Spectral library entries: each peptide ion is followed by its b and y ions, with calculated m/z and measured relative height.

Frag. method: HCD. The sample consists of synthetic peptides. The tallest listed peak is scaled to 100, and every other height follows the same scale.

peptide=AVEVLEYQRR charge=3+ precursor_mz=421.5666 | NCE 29
171.113	11	b2
175.119	6	y1
300.155	1	b3
311.675	6	y4++
376.196	3	y5++
432.738	13	y6++
482.272	25	y7++
546.793	100	y8++
596.328	8	y9++
622.342	1	y4
864.469	1	y6

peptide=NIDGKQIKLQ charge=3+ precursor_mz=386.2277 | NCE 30
147.076	85	y1
228.134	9	b2
260.160	44	y2
379.250	14	y6++
388.255	54	y3
407.761	51	y7++
465.274	100	y8++
501.340	47	y4
521.816	14	y9++
629.398	38	y5

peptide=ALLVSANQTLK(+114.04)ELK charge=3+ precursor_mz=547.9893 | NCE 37
147.113	10	y1
185.128	100	b2
260.197	6	y2
298.213	36	b3
389.239	3	y3
397.281	2	b4
484.313	3	b5
487.287	5	y7++
544.309	2	y8++
579.828	1	y9++
623.344	2	y10++
631.377	27	y4
672.878	1	y11++
744.461	18	y5
845.509	25	y6
898.499	3	b9
973.568	8	y7
1087.611	6	y8
1158.648	3	y9
1245.680	7	y10

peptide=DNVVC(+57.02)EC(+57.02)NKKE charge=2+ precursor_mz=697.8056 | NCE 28
148.060	2	y1
230.077	100	b2
276.155	17	y2
329.146	85	b3
404.250	6	y3
428.214	18	b4
484.202	8	y7++
518.293	5	y4
533.736	24	y8++
583.271	21	y9++
588.245	3	b5
624.279	5	b10++
640.292	25	y10++
678.324	12	y5
717.287	2	b6
807.367	11	y6
967.397	58	y7
1066.466	43	y8
1119.456	2	b9
1165.534	5	y9

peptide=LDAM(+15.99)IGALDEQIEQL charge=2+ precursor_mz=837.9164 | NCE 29
132.102	16	y1
229.118	19	b2
260.160	75	y2
300.155	38	b3
389.203	27	y3
447.191	100	b4
502.287	12	y4
560.275	54	b5
617.296	21	b6
630.346	9	y5
688.333	76	b7
801.417	41	b8
916.444	28	b9
987.499	5	y8
1045.487	22	b10
1058.536	5	y9
1115.558	4	y10
1173.546	65	b11
1228.642	5	y11
1286.630	19	b12
1415.672	9	b13

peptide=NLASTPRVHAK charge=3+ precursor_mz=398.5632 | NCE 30
147.113	24	y1
218.150	26	y2
228.134	12	b2
299.171	1	b3
354.219	32	y6++
355.209	6	y3
404.743	20	y7++
420.240	2	b8++
448.259	53	y8++
454.277	3	y4
483.778	100	y9++
488.770	4	b9++
540.320	11	y10++
707.431	33	y6
808.479	7	y7
895.511	7	y8
976.532	3	b9

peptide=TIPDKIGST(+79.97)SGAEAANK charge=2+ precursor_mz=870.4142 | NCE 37
147.113	45	y1
215.139	36	b2
261.156	100	y2
332.193	52	y3
403.230	82	y4
532.273	25	y5
603.310	18	y6
657.308	19	y13++
660.331	38	y7
668.398	20	b6
747.363	75	y8
763.348	28	y15++
1072.431	43	y11
1185.515	22	y12

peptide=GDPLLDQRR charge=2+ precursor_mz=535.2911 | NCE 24
449.267	100	y7++
459.279	5	y3
496.277	1	b5
611.304	2	b6

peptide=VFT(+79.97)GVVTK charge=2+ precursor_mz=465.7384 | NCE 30
147.113	55	y1
247.144	52	b2
248.160	61	y2
347.229	63	y3
416.204	42	y7++
428.158	13	b3
503.319	100	y5
684.333	50	y6
831.401	63	y7

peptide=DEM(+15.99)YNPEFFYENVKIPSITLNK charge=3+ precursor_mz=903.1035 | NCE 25
147.113	2	y1
245.077	9	b2
261.156	3	y2
392.112	33	b3
475.287	2	y4
555.176	9	b4
613.877	1	y11++
669.218	13	b5
678.398	2	y12++
759.930	5	y13++
772.456	11	y7
833.464	8	y14++
885.540	3	y8
906.998	8	y15++
971.520	4	y16++
1013.635	3	y9
1020.046	100	y17++
1077.068	26	y18++
1158.599	19	y19++
1232.117	5	y20++

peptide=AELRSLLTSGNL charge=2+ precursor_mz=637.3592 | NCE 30
132.102	12	y1
201.087	16	b2
246.145	37	y2
303.166	7	y3
390.198	11	y4
442.764	10	b8++
470.272	10	b4
491.246	8	y5
557.304	7	b5
571.812	8	b11++
604.330	6	y6
670.388	32	b6
783.472	100	b7
884.520	59	b8
971.552	30	b9
1028.573	53	b10
1142.616	27	b11

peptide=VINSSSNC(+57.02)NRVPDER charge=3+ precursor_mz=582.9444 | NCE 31
175.119	5	y1
213.160	10	b2
304.162	38	y2
327.203	2	b3
516.241	4	y4
580.267	1	y9++
615.310	1	y5
623.783	6	y10++
667.299	11	y11++
710.815	21	y12++
767.837	100	y13++
824.379	10	y14++

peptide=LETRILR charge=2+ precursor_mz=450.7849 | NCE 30
175.119	100	y1
243.134	23	b2
279.198	6	y4++
288.203	11	y2
329.722	22	y5++
344.182	10	b3
557.388	12	y4
658.436	46	y5
726.451	28	b6

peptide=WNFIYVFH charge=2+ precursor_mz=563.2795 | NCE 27
156.077	100	y1
301.130	19	b2
303.145	26	y2
402.214	11	y3
448.198	10	b3
565.277	38	y4
678.361	24	y5
825.429	45	y6
939.472	16	y7